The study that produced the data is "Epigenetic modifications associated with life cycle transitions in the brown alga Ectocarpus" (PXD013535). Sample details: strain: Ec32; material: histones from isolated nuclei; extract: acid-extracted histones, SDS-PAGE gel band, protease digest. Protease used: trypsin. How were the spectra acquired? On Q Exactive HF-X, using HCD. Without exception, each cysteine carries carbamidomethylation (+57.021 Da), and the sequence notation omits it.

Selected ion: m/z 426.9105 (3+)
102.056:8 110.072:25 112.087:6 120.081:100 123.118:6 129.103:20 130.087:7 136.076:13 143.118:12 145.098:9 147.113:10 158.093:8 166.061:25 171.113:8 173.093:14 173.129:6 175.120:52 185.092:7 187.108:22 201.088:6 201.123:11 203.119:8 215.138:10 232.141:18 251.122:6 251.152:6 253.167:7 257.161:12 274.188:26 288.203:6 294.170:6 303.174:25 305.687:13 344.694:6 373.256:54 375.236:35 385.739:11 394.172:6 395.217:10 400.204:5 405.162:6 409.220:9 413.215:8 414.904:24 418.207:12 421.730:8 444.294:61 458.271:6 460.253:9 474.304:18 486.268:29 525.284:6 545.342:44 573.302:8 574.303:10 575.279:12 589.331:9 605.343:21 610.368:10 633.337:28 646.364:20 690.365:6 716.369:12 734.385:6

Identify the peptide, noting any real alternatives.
{"LRESFTTAVVR": "near certain"}

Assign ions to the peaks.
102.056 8 E immonium
110.072 25 unassigned
112.087 6 R-NH3 immonium
120.081 100 F immonium
123.118 6 unassigned
129.103 20 unassigned
130.087 7 unassigned
136.076 13 unassigned
143.118 12 internal-AV-CO
145.098 9 internal-TA-CO
147.113 10 unassigned
158.093 8 y1-NH3
166.061 25 unassigned
171.113 8 internal-AV
173.093 14 internal-TA
173.129 6 unassigned
175.120 52 y1
185.092 7 unassigned
187.108 22 unassigned
201.088 6 unassigned
201.123 11 unassigned
203.119 8 unassigned
215.138 10 unassigned
232.141 18 unassigned
251.122 6 unassigned
251.152 6 unassigned
253.167 7 b2-NH3
257.161 12 y2-NH3
274.188 26 y2
288.203 6 unassigned
294.170 6 y8 3+
303.174 25 unassigned
305.687 13 unassigned
344.694 6 unassigned
373.256 54 y3
375.236 35 unassigned
385.739 11 unassigned
394.172 6 unassigned
395.217 10 unassigned
400.204 5 unassigned
405.162 6 unassigned
409.220 9 unassigned
413.215 8 unassigned
414.904 24 unassigned
418.207 12 unassigned
421.730 8 unassigned
444.294 61 y4
458.271 6 a4
460.253 9 unassigned
474.304 18 unassigned
486.268 29 b4
525.284 6 unassigned
545.342 44 y5
573.302 8 unassigned
574.303 10 unassigned
575.279 12 unassigned
589.331 9 unassigned
605.343 21 a5
610.368 10 unassigned
633.337 28 b5
646.364 20 unassigned
690.365 6 unassigned
716.369 12 b6-H2O
734.385 6 b6